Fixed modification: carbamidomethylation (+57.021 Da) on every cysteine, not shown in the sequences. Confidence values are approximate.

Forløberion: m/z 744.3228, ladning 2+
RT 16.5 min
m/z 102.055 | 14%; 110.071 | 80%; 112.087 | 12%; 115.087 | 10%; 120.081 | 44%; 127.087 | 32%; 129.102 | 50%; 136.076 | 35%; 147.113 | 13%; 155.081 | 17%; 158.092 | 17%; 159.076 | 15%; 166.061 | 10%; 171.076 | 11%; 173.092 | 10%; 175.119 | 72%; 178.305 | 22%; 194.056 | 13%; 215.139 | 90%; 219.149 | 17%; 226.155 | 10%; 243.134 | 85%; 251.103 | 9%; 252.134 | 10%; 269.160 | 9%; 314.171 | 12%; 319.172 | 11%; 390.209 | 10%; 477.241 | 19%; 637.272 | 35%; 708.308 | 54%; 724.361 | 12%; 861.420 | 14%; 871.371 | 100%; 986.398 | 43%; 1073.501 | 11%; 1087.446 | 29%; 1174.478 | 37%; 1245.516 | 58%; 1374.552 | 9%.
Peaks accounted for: 102.055 imm E, 112.087 imm R-17, 136.076 imm Y, 158.092 y1-17, 159.076 int(AS), 175.119 y1, 215.139 a2, 243.134 b2, 314.171 b3, 319.172 y3, 390.209 y4, 477.241 y5, 637.272 y6, 708.308 y7, 871.371 y8, 986.398 y9, 1087.446 y10, 1174.478 y11, 1245.516 y12, 1374.552 y13
Ranked matches:
1. IEASTDYACSAGSR	0.99
PTMs: only the fixed ones
Formula: C59H94N18O25S
Precursor error: -3.2 ppm
Backbone bonds with an ion: 12 of 13
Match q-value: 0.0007
Neutral mass: 1486.631 Da
Order taken from the database: G12-S13

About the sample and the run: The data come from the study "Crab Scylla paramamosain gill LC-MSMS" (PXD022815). This one is from Scylla paramamosain. Digested with trypsin. Instrument = Orbitrap Fusion Lumos; fragmentation = HCD.